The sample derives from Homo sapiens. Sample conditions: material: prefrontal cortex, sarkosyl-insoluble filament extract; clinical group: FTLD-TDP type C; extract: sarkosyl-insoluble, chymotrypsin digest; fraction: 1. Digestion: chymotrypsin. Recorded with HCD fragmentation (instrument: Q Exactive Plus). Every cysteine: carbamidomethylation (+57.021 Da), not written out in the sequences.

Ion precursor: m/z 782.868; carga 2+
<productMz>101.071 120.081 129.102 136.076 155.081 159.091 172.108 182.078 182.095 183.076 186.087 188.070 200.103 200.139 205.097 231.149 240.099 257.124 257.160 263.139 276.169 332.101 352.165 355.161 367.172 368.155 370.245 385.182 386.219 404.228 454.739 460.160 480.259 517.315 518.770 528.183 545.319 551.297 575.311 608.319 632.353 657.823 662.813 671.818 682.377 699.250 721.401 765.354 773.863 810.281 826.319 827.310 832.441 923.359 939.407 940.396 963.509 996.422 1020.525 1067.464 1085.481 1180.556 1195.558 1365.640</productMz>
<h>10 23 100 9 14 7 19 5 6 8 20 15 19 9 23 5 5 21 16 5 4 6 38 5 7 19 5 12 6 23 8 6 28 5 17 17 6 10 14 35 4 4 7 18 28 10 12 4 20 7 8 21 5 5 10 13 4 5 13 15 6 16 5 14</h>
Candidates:
* QAGQCGNQIGAKFW | 0.99
Elemental formula: C68H101N21O20S | Bond coverage: 11 of 13 | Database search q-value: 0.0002 | Measured neutral mass: 1563.721 Da
Labelled peaks:
- a1, 101.071
- F immonium, 120.081
- W immonium, 159.091
- a2, 172.108
- b2-H2O, 182.095
- b2-NH3, 183.076
- internal-GQ, 186.087
- b2, 200.103
- internal-AK, 200.139
- y1, 205.097
- b3-NH3, 240.099
- b3, 257.124
- internal-GAK, 257.160
- internal-KF, 276.169
- internal-CGN, 332.101
- y2, 352.165
- b4-H2O, 367.172
- b4-NH3, 368.155
- internal-IGAK, 370.245
- b4, 385.182
- internal-GAKF, 404.228
- internal-QCGN, 460.160
- y3, 480.259
- b5-NH3, 528.183
- y4, 551.297
- y5, 608.319
- b13-H2O(2+), 671.818
- b7-NH3, 699.250
- y6, 721.401
- p-H2O(2+), 773.863
- b8-H2O, 826.319
- b8-NH3, 827.310
- y7-NH3, 832.441
- b9-H2O, 939.407
- b9-NH3, 940.396
- y8, 963.509
- b10-H2O, 996.422
- y9, 1020.525
- b11-H2O, 1067.464
- b11, 1085.481
- y10, 1180.556
- b12-H2O, 1195.558
- y12, 1365.640